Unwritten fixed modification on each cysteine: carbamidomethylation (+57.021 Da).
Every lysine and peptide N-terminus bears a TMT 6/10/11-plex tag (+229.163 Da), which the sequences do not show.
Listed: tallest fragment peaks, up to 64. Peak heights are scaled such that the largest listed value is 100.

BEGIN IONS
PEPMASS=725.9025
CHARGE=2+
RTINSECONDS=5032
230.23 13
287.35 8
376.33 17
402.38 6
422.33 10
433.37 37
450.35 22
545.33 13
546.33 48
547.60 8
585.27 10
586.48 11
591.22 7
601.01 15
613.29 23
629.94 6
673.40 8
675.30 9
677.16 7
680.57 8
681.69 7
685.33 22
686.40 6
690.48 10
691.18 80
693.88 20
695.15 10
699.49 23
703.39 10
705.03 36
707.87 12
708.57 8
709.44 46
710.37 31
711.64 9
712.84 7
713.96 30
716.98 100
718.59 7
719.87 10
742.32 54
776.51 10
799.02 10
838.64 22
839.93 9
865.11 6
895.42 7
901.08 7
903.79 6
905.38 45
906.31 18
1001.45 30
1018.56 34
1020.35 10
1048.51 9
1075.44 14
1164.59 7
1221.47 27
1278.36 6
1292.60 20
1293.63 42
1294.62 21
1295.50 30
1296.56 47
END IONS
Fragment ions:
b(1): 287.35
y(1): 376.33
a(2): 422.33
y(2): 433.37
b(2): 450.35
y(3): 546.33
a(3): 585.27
b(3): 613.29
y(4): 709.44
p-18^2: 716.98
b(4): 742.32
y(5): 838.64
b(5): 905.38
b(5) 13C: 906.31
y(6): 1001.45
b(6): 1018.56
b(7): 1075.44
y(7): 1164.59
ID: GYYEYLGK
Match confidence: 99%
PTMs: only the fixed ones
Formula: C64[13C]8H105N11[15N]2O18
Bond coverage: 7 of 7
Organism: Mus musculus
Observed mass: 1449.790 Da

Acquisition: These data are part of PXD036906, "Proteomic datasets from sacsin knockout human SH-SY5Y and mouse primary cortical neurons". The sample is from Mus musculus. Lysates acetone precipitated, reduced, alkylated, trypsin digested, TMT labelled and mixed, high pH reversed-phase fractionated into 24 concatenated fractions; nanoLC C18 on Orbitrap Fusion Lumos in SPS-MS3 mode. For digestion, trypsin was used. Precursor fragmentation: CID. The fragment scans are low resolution (about ±0.5 m/z).